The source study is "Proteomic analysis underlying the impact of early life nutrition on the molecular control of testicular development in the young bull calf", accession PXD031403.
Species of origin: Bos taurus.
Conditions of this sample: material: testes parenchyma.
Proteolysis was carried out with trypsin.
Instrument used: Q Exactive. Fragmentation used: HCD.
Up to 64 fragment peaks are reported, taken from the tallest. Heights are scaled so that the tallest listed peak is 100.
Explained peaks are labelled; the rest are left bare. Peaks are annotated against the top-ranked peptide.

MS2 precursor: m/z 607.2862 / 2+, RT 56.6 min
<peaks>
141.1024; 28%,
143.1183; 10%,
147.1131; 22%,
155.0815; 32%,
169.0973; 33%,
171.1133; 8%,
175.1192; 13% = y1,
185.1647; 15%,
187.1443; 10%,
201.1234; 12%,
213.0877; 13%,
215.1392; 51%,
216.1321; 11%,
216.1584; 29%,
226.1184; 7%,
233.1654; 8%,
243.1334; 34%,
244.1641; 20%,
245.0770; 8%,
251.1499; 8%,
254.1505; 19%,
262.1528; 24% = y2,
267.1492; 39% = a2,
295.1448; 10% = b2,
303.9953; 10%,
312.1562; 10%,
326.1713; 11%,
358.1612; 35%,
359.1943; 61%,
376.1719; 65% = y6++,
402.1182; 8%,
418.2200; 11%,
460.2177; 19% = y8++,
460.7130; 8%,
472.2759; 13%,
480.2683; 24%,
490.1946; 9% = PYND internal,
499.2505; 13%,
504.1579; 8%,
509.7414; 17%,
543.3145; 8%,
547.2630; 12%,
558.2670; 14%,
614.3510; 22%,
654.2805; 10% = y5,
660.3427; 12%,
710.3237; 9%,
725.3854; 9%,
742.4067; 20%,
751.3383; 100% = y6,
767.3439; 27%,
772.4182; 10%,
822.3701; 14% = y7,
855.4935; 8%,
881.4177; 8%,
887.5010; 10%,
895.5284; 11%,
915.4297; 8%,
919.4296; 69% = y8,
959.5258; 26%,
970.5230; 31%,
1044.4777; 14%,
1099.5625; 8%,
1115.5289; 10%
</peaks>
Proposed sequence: FFPAPYNDSR, 99%
Elemental formula: C57H76N14O16
Theoretical neutral mass: 1212.5564 Da
Error: +1.2 ppm
Cleavages seen: 6 of 9
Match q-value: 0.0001
Protein's organism: Bos taurus
Precursor neutral mass: 1212.558 Da